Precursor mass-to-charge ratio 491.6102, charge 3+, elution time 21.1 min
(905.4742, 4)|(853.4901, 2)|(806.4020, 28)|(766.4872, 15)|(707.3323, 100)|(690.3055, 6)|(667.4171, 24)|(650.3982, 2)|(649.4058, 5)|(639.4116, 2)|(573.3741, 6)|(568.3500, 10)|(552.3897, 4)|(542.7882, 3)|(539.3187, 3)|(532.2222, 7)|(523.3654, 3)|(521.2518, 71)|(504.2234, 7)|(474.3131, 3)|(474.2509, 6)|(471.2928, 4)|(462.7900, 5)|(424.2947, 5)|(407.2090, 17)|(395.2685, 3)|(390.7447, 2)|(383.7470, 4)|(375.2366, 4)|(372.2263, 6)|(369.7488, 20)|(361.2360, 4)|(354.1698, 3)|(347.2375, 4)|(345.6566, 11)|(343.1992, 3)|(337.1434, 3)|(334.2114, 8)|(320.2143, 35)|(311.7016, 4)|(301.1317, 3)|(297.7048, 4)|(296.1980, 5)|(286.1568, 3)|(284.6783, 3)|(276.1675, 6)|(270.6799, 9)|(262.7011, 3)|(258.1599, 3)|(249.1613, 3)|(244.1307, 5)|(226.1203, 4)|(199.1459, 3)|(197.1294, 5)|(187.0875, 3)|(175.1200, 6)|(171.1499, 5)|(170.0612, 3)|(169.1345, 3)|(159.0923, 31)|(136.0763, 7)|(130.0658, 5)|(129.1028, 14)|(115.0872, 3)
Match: DKKPVVVWNMTR, 99%
Molecular formula: C66H109N19O17S
Calculated mass: 1471.7970 Da
Mass error: +8.0 ppm
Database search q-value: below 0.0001
From protein: Pre-heme d1 synthase (DVU_0857, Q72DS2)
Location: 37-48
Species: Nitratidesulfovibrio vulgaris
Observed mass: 1471.809 Da
Fragment matches: 175.1200 (y1) | 276.1675 (y2) | 407.2090 (y3) | 521.2518 (y4) | 707.3323 (y5) | 354.1698 (y5++) | 806.4020 (y6) | 905.4742 (y7) | 244.1307 (b2) | 372.2263 (b3) | 568.3500 (b5) | 284.6783 (b5++) | 667.4171 (b6) | 334.2114 (b6++) | 766.4872 (b7) | 383.7470 (b7++) | 258.1599 (y2-H2O) | 504.2234 (y4-NH3) | 690.3055 (y5-NH3) | 345.6566 (y5-NH3++) | 542.7882 (y9-NH3++) | 226.1203 (b2-H2O) | 649.4058 (b6-H2O) | 375.2366 (b7-NH3++) | 169.1345 (int(PV-CO)) | 171.1499 (int(VV-CO)) | 197.1294 (int(PV)) | 199.1459 (int(VV)) | 286.1568 (int(VW)) | 296.1980 (int(PVV)) | 301.1317 (int(WN)) | 395.2685 (int(PVVV)) | 424.2947 (int(KPVV)) | 159.0923 (immonium W)

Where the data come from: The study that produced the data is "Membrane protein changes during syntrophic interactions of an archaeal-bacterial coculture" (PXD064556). The study's record names Nitratidesulfovibrio vulgaris str. Hildenborough and Methanococcus maripaludis S2. Experimental condition: material: whole cells; medium: CCMA medium, anaerobic, 37 °C; time: stationary phase. Digestion of the proteins employed trypsin. Spectra were recorded on Orbitrap Exploris 480 using HCD fragmentation.